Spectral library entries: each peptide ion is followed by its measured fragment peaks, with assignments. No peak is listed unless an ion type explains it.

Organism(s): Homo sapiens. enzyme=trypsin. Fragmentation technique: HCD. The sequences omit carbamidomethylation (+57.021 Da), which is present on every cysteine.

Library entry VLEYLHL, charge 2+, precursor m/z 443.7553
110.0712	82	H immonium
132.1018	6	y1
136.0760	12	Y immonium
185.1648	84	a2
213.1605	17	b2
215.1382	10	LE-28 internal
243.1344	14	LE internal
251.1514	31	y2-18
265.1192	7	EY-28 internal
269.1608	100	y2
293.1156	8	EY internal
382.2448	9	y3
406.1974	9	LEY internal
414.2127	8	YLH internal
543.2581	15	EYLH internal
545.3071	8	y4
656.3448	15	y5-18
674.3527	15	y5
787.4339	11	y6
Posterior probability: 0.99

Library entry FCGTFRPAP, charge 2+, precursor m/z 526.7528
116.0706	14	y1
120.0808	100	F immonium
133.0435	6	C(cam) immonium
169.0977	5	y2-18
187.1087	3	y2
284.1646	8	y3
308.1076	4	b2
462.2457	6	GTFR internal
587.3290	8	y5
688.3807	4	y6
745.3976	47	y7
905.4297	15	y8
Posterior probability: 0.99

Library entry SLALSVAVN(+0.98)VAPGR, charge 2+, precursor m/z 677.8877
158.0938	4	y1-17
171.1135	7	VA internal
173.1288	14	a2
175.1193	13	y1
183.1128	40	b2-18
201.1231	18	b2
232.1400	9	y2
254.1497	70	b3-18
272.1602	25	b3
482.2755	8	y5-17
499.2977	52	y5
883.4989	41	y9
952.5208	7	y10-18
970.5292	100	y10
1083.6049	22	y11
1154.6558	14	y12
Posterior probability: 0.90

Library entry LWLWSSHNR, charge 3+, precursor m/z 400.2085
110.0714	7	H immonium
112.0869	4	R-17 immonium
158.0939	3	y1-17
159.0918	90	W immonium
175.1192	27	y1
213.6146	6	y3^2
272.1760	70	a2
289.1630	9	y2
300.1712	19	b2
300.6449	4	y5^2
312.1336	5	SSH internal
385.1728	24	y6-17^2
393.6883	9	y6^2
409.1973	4	y3-17
426.2212	10	y3
513.2548	22	y4
534.7604	3	y8-17^2
582.2767	5	y5-18
583.2616	9	y5-17
600.2855	100	y5
768.3555	6	y6-18
769.3396	10	y6-17
786.3647	66	y6
899.4529	9	y7
Posterior probability: 0.98

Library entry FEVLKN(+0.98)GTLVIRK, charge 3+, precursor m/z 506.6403
120.0807	100	F immonium
129.1022	83	y1-18
129.1145	4	R immonium
130.0865	7	y1-17
147.1132	7	y1
249.1232	22	a2
277.1190	9	b2
416.3000	7	y3
451.2781	4	y8^2
571.8673	5	y10^2
628.4459	4	y5
676.9249	4	y12-18^2
685.9258	4	y12^2
686.4258	4	y12^2 isotope
901.5435	17	y8
1029.6433	9	y9
Posterior probability: 0.98